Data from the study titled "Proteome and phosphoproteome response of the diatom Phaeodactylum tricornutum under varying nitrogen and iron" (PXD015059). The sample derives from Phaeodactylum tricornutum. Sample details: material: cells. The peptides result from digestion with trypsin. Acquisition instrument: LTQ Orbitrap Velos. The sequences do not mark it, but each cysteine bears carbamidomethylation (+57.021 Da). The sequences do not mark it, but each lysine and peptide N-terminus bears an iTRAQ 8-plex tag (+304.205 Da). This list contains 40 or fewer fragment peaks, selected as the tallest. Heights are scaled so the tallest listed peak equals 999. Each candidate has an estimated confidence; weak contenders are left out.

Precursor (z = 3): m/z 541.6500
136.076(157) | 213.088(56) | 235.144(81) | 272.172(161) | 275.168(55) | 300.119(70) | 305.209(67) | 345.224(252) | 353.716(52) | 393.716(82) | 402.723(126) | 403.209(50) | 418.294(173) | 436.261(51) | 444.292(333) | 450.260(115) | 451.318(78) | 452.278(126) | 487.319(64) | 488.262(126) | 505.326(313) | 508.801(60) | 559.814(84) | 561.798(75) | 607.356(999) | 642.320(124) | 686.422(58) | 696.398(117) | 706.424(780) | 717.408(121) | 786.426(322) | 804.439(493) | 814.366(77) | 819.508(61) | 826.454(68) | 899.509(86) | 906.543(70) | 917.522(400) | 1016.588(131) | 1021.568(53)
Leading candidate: LSPDSIVYVGLR
Assignment confidence: confident
Mods: only the fixed ones; Molecular formula: C67[13C]7H123N18[15N]O21; Share of listed intensity explained: 75%; Protein match: Arginase (PTTT1_LOCUS21982, A0A8J9S5Z0); Location: 161-172; Neutral mass: 1621.928 Da; Stretches of unproven order: G10-R12
Assigned peaks:
- y3+, 345.22
- y4+, 444.29
- y5+, 607.36
- y6+, 706.42
- y6++, 353.72
- y7+, 819.51
- y8+, 906.54
- y9+, 1021.57
- y10++, 559.81
- b1+, 418.29
- b2+, 505.33
- b4+, 717.41
- b5+, 804.44
- b6+, 917.52
- b7+, 1016.59
- b2-H2O+, 487.32
- b5-H2O+, 786.43
- b6-H2O+, 899.51
- int PD, 213.09
- int SPD, 300.12
- imm. Y, 136.08